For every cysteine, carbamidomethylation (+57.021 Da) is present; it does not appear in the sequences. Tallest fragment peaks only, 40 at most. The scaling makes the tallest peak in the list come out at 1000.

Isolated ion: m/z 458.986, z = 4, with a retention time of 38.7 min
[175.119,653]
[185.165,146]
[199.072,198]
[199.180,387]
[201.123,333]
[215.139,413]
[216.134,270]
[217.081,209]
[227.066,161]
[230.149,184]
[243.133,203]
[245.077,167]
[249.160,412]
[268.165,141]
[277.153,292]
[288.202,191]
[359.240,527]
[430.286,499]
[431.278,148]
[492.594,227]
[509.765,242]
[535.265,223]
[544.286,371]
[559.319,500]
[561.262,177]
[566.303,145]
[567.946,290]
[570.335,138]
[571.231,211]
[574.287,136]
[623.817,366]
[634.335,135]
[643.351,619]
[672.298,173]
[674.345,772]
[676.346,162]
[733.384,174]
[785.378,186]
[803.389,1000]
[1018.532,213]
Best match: IEDTKDLSKEDEAALR, probability 99%
Identified fragments: y1 at 175.119; internal DT-H2O at 199.072; internal LS at 201.123; a2 at 215.139; internal SK at 216.134; internal DT at 217.081; internal ED-H2O at 227.066; internal TK at 230.149; b2 at 243.133; internal ED at 245.077; y2 at 288.202; y3 at 359.240; y13^3 at 492.594; y9^2 at 509.765; y5 at 559.319; y10^2 at 566.303; y11^2 at 623.817; y6 at 674.345; y7-H2O at 785.378; y7 at 803.389

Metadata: Sample: Cupriavidus metallidurans CH34. The sample: medium: Tris-buffered mineral salt medium with sodium gluconate. Proteolytic enzyme: trypsin. The spectra come from Orbitrap Exploris 480, and fragmentation was by HCD.